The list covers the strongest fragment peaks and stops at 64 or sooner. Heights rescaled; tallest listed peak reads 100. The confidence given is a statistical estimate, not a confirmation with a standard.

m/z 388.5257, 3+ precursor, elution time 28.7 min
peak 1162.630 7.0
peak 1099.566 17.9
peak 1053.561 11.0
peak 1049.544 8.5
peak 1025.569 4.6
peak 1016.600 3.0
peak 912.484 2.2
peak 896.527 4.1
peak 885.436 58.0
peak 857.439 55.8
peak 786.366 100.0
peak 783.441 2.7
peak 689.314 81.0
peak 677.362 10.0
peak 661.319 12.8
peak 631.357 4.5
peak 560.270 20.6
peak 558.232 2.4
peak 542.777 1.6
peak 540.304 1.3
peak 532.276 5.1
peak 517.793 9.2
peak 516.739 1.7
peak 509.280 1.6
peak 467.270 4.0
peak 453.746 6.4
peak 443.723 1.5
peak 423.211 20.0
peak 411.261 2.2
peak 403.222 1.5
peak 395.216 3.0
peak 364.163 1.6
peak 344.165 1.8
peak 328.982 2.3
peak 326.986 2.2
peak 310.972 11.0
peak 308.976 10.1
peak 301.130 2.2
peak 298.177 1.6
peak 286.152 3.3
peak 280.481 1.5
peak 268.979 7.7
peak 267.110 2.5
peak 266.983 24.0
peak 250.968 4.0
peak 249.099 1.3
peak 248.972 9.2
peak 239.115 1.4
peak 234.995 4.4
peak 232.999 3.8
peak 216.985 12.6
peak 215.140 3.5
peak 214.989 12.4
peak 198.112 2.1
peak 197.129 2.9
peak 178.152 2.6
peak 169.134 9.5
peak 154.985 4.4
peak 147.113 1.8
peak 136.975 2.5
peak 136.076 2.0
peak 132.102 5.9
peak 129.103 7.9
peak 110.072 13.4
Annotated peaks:
y1 132.102
b2 286.152
b3 423.211
b4 560.270
b5 689.314
b6 786.366
b7 885.436
b8(2+) 516.739
y2-64 215.140
y4-64 411.261
y5-64 540.304
y6-64 677.362
a3 395.216
a4 532.276
a5 661.319
a7 857.439
PV-28 internal 169.134
PV internal 197.129
EH-28 internal 239.115
EH-18 internal 249.099
EH internal 267.110
PVM(+15.99) internal 344.165
HEP internal 364.163
immonium H 110.072
Peptide: REHHEPVM(+15.99)I 0.99
Mods: oxidation on M8; Precursor mass error: -0.0 ppm; Cleavages seen: 7 of 8; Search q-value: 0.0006; Source protein: Death-associated protein kinase 1 (DAPK1, P53355); Protein positions: 1243-1251; Precursor neutral mass: 1162.555 Da

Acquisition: The material is from Homo sapiens. HLA-I immunoprecipitation with W6/32 antibody, peptides eluted in 10% acetic acid, fractionated by RP-HPLC (odd/even pools), analysed on Ultimate 3000 RSLCnano with Fusion Lumos, C18 column, DDA, label-free. Conditions of this sample: strain: ECN90 beta-cell line; material: pancreatic beta cells; treatment: interferon-alpha; fraction: odd HPLC fractions pool. No enzymatic digestion preceded the measurement of these peptides.